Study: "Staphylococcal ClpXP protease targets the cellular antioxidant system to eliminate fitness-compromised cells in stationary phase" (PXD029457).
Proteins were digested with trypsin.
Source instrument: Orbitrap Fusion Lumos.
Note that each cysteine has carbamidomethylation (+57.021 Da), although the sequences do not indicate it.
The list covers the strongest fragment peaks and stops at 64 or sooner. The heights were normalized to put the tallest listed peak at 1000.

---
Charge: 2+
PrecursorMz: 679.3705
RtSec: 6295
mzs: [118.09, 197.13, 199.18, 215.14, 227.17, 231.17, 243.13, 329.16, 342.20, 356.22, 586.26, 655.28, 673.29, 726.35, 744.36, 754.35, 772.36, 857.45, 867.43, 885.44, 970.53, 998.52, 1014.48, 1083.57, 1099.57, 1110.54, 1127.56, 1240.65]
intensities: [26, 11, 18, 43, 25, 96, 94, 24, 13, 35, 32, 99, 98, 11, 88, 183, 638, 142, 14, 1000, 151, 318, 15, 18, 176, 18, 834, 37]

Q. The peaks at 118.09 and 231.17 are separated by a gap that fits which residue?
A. Here the gap is 113.08, a match for leucine or isoleucine (L/I) with its residue mass of 113.08.

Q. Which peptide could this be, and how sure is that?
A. RGDGAESVIIELV - 0.99

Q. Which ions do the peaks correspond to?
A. 118.09: y1 | 199.18: int(II-CO) | 215.14: int(IE-CO) | 227.17: int(II) | 231.17: y2 | 243.13: int(IE) | 329.16: b3 | 342.20: y3-H2O | 356.22: int(IIE) | 586.26: b6 | 655.28: b7-H2O | 673.29: b7 | 744.36: a8 | 754.35: b8-H2O | 772.36: b8 | 857.45: a9 | 867.43: b9-H2O | 885.44: b9 | 970.53: a10 | 998.52: b10 | 1099.57: a11 | 1110.54: b11-NH3 | 1127.56: b11 | 1240.65: b12

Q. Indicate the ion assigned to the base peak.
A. The peak at m/z 885.44 is assigned to b9, which represents the first 9 residues (RGDGAESVI), charge 1+.

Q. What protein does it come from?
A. Large ribosomal subunit protein bL17 (rplQ, Q99S46), residues 110 to 122.

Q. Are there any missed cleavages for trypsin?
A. The peptide has 1, after R1.

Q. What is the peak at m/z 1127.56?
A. That peak, m/z 1127.56, is b11: the first 11 residues (RGDGAESVIIE), charge 1+.